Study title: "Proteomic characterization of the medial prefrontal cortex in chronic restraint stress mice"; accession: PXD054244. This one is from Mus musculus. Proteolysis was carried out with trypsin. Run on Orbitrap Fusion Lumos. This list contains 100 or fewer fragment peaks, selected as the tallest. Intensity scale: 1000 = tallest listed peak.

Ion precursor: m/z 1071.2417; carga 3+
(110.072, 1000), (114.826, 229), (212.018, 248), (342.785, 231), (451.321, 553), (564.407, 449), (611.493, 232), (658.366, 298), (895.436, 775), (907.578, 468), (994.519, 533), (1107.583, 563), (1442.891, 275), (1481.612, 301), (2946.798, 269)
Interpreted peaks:
110.072	imm. H
451.321	y1
564.407	y2
895.436	b6
907.578	y5
994.519	b7
1107.583	b8
ID: [TMTpro]-TSESEGVLLHGEGQQGDYITLELK[TMTpro] [90%]
Modifications: a TMTpro tag on the N-terminus and a TMTpro tag on K24; Formula: C128[13C]14H229N31[15N]4O48; Monoisotopic mass: 3210.6905 Da; Cleavages seen: 6 of 23; Protein match: Contactin-associated protein-like 2 (Cntnap2, Q9CPW0); Protein's organism: Mus musculus; Neutral mass: 3210.703 Da; Order not shown by the fragments: T1-G6, L9-I19, T20-E22